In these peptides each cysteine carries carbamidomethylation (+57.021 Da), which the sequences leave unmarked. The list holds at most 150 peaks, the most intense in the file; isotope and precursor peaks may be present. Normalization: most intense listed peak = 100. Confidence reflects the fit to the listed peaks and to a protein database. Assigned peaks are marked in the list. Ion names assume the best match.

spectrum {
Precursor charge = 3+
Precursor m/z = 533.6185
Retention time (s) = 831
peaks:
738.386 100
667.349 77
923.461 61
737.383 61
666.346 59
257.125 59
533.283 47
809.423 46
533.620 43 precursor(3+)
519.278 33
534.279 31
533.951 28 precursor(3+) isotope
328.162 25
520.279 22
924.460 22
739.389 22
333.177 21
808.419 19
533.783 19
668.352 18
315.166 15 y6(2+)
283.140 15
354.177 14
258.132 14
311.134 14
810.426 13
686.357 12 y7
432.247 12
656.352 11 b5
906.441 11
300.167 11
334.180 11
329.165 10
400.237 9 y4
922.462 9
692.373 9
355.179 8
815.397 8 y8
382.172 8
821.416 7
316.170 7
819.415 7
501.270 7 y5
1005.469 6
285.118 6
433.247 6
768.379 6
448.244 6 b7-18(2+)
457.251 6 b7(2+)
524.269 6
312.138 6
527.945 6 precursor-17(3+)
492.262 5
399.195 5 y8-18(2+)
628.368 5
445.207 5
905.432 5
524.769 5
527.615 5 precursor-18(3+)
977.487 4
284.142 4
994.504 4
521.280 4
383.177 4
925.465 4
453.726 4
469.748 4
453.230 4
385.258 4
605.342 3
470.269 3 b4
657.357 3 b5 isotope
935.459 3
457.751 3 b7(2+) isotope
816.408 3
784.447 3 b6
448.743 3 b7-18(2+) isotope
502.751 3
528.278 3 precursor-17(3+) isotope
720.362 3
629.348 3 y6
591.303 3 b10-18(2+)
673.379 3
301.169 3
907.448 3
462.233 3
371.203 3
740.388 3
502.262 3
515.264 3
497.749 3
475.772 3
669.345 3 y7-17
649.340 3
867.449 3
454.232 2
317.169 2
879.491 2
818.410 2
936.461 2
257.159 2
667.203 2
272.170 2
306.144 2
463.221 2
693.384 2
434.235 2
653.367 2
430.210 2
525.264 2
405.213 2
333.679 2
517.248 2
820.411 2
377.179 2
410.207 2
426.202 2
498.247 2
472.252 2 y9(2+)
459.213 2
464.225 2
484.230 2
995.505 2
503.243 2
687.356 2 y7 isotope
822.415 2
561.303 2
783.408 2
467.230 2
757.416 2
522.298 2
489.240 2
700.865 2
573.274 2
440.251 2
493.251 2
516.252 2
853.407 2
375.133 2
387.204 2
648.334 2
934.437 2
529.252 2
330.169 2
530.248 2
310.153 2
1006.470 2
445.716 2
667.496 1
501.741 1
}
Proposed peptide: RLEAWKEGQTPGAR
Confidence: probable
Precursor error: +0.7 ppm
From protein: Deoxyribose-phosphate aldolase (deoC, A0A7Y4IIG1)
Protein positions: 21-34
Order taken from the database: R1-A4, P11-R14
Likely co-fragmented peptide: AANAAFSVEGK/2 at m/z 532.77, with b3 257.13, b4 328.16, y3 333.18, y4 432.25, y5 519.28, y6 666.35, y7 737.38, y8 808.42, y9 922.46

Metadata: Species sampled: Myxococcus xanthus. Sample details: material: cells; treatment: biotin 100 µM and cephalexin 35 µg/ml; time: 4 h; medium: 1% CTT liquid medium; extract: streptavidin enrichment of biotinylated proteins, on-bead tryptic digest. Cleaved with trypsin. Note that the data were acquired on Orbitrap Exploris 480 with HCD fragmentation.